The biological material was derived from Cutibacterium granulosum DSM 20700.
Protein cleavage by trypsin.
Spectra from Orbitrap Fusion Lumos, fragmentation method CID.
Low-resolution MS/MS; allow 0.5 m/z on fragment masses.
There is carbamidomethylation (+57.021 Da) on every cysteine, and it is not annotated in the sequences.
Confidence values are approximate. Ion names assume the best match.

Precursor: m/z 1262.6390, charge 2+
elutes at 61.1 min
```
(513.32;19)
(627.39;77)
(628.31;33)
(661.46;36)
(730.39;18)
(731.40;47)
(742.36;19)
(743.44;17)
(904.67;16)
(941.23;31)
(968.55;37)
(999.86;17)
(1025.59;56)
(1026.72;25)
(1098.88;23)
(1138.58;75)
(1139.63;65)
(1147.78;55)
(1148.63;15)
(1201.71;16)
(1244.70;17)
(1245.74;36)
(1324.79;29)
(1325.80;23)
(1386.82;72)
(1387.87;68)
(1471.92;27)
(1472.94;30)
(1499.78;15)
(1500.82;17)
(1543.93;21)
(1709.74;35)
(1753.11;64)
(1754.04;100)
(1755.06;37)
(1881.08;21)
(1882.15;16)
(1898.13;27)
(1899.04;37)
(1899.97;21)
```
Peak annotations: [(513.32, "y5"), (627.39, "y6 +N"), (742.36, "y7 +D"), (968.55, "y9 +PE"), (1025.59, "y10 +G"), (1138.58, "y11 +L"), (1324.79, "y13 +AD"), (1471.92, "y14 +F"), (1753.11, "y17 +PLA"), (1881.08, "y18 +K"), (941.23, "y18++"), (1386.82, "b14"), (1499.78, "b15 +L"), (1898.13, "b19"), (628.31, "y6 M+1"), (1026.72, "y10 M+1"), (1139.63, "y11 M+1"), (1325.80, "y13 M+1"), (1387.87, "b14 M+1"), (1472.94, "y14 M+1"), (1500.82, "b15 M+1"), (1882.15, "y18 M+1"), (1899.04, "b19 M+1")]
Top candidate: TLDAGADKPLAFADLGPEDNPALGR (high, 90%)
Modifications: none; Error: +1.2 ppm; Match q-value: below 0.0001; Measured neutral mass: 2523.263 Da; Order not shown by the fragments: T1-D7, P9-A11, A13-D14, P17-E18, P21-R25